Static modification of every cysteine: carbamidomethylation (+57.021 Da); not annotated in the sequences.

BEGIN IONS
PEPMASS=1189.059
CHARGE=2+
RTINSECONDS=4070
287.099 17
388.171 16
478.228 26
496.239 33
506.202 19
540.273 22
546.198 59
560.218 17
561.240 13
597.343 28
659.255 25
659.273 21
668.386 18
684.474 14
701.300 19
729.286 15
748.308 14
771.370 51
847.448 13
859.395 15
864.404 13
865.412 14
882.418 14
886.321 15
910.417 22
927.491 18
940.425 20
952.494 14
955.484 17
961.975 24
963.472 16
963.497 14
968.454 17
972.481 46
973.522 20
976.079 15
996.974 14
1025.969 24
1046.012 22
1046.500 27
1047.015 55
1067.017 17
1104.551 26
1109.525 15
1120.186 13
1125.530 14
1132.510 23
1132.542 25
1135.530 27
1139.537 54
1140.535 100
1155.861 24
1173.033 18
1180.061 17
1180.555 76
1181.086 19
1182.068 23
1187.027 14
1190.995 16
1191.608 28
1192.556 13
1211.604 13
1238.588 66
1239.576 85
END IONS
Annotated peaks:
ion	m/z
parent-NH3(2+)	1180.555
b11	1238.588
b5	546.198
y10	1139.537
y6	771.370
b9	972.481
y4	496.239
y4-H2O	478.228
y18(2+)	1046.012
parent-H2O(2+)	1180.061
b3	287.099
b7-NH3	729.286
b8	859.395
Suggested sequence: NGDVCISILHEPGVDQFGYEK (strong, 90%)
Theoretical neutral mass: 2376.1056 Da; Cleavages seen: 7 of 20; Order not fixed by the main ion series: N1-D3, V4-C5, I6-I8, H10-E11, P12-D15, Q16-F17, G18-K21

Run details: Source species: Adineta vaga. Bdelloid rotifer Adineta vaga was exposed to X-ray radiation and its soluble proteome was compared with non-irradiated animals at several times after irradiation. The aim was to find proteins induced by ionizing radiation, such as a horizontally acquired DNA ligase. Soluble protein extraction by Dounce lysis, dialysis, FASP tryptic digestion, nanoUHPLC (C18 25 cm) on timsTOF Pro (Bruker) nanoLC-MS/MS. Experimental condition: material: whole animal soluble protein extract. The proteins had been digested by trypsin. Data acquired on timsTOF Pro.